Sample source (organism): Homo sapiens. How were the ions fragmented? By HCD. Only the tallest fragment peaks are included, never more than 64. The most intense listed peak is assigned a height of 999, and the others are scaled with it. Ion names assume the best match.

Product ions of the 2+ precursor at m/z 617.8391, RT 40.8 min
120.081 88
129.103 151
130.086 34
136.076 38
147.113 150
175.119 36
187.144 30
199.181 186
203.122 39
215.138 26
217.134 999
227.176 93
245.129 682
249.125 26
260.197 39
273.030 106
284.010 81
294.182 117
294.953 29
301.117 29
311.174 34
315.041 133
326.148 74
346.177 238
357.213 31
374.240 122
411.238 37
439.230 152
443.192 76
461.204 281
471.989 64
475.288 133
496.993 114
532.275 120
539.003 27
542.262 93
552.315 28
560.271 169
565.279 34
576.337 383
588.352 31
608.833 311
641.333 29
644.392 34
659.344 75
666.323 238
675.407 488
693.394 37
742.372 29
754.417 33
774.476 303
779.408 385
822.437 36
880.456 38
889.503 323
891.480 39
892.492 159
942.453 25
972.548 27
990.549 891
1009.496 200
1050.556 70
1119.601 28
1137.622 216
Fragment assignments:
mz,ion
147.113,y1
260.197,y2
374.240,y3
475.288,y4
576.337,y5
675.407,y6
774.476,y7
889.503,y8
990.549,y9
1137.622,y10
245.129,b2
346.177,b3
461.204,b4
560.271,b5
659.344,b6
129.103,y1-H2O
130.086,y1-NH3
357.213,y3-NH3
972.548,y9-H2O
1119.601,y10-H2O
443.192,b4-H2O
542.262,b5-H2O
641.333,b6-H2O
742.372,b7-H2O
217.134,a2
532.275,a5
608.833,p-H2O²⁺
249.125,int. FT
120.081,immonium F
Peptide candidates:
- PFTDVVTTNLK, probability 99%
Monoisotopic mass: 1233.6605 Da; Error: +2.5 ppm; Measured neutral mass: 1233.664 Da